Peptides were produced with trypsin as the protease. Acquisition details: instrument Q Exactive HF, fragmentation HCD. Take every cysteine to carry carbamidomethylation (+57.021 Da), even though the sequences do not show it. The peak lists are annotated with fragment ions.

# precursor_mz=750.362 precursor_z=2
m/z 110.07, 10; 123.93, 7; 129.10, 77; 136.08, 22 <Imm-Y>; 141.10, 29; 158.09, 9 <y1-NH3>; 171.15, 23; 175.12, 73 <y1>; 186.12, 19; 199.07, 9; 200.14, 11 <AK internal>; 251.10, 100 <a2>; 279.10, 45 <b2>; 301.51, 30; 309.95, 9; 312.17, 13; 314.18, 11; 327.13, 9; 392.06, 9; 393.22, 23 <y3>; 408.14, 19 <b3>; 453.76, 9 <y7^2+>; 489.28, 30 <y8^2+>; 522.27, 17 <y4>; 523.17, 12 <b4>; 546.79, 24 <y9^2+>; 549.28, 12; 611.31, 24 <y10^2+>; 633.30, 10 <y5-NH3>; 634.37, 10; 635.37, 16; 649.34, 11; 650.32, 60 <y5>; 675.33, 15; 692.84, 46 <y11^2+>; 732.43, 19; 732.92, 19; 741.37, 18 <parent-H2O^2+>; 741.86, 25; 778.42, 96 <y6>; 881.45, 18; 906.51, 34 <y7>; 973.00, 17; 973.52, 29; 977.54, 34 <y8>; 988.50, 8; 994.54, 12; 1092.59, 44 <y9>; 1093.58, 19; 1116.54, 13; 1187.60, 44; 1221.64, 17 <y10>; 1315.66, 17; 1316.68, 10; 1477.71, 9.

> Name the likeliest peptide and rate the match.
DYEDAKKQEAFR (high)